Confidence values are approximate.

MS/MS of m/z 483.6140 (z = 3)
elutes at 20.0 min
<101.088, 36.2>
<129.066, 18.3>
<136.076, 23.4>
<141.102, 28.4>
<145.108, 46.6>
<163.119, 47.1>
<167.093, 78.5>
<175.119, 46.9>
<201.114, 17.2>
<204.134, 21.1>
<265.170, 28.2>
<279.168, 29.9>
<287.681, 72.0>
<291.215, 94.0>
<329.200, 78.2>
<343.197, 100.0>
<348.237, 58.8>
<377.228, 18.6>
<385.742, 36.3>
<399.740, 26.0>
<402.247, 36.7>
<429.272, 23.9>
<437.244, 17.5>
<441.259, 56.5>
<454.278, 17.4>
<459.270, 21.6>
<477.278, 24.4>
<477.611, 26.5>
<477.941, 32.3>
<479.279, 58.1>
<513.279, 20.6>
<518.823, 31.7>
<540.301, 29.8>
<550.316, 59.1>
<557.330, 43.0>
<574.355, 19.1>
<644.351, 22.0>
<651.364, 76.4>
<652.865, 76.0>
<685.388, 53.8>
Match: (+144.10)-RQQQLTAM(+57.02)K(+144.10) [90%]
Modifications: an iTRAQ 4-plex tag on the N-terminus, carbamidomethylation on M8 and an iTRAQ 4-plex tag on K9
Chemical formula: C55[13C]6H109N19[15N]2O17S
Precursor error: +2.0 ppm
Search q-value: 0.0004
Order taken from the database: R1-Q2
Ion assignments: y(1) (291.215), y(2) (479.279), y(3) (550.316), y(4) (651.364), b(2) (429.272), b(3) (557.330), b(3)^2 (279.168), b(4) (685.388), b(4)^2 (343.197), b(5)^2 (399.740), b(3)-NH3 (540.301), b(6)-H2O^2 (441.259), precursor-H2O^3 (477.611), precursor-NH3^3 (477.941), intact tag (145.108)

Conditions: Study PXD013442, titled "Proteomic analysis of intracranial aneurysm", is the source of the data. organism=Homo sapiens. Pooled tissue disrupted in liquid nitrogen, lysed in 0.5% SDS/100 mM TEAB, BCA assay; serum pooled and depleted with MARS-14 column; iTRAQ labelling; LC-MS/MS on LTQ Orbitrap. Sample details: material: brain vessel tissue; groups in itraq mix: control and three intracranial aneurysm subgroups (pooled). Digestion was done with trypsin. Note that the data were acquired on LTQ Orbitrap with HCD fragmentation.